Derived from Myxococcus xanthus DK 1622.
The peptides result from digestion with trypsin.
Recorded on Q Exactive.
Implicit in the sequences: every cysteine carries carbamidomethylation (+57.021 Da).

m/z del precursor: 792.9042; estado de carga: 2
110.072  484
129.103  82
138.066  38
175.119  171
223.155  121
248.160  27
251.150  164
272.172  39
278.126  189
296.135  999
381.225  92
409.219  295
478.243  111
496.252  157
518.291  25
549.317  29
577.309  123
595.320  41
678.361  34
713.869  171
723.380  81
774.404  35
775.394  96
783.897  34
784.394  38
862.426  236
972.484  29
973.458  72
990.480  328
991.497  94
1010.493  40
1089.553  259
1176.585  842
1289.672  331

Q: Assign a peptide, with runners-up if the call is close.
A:
  SAHLSVQAGSETLER (99%)

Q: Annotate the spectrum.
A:
296.135: b3
1176.585: y11
110.072: imm(H)
1289.672: y12
990.480: y9
409.219: b4
1089.553: y10
862.426: y8
278.126: b3-18
175.119: y1
713.869: y13^2
251.150: int HL
496.252: b5
577.309: b6-18
223.155: int HL-28
478.243: b5-18
381.225: a4
723.380: b7
973.458: y9-17
595.320: b6
784.394: prec-17^2
783.897: prec-18^2
518.291: y4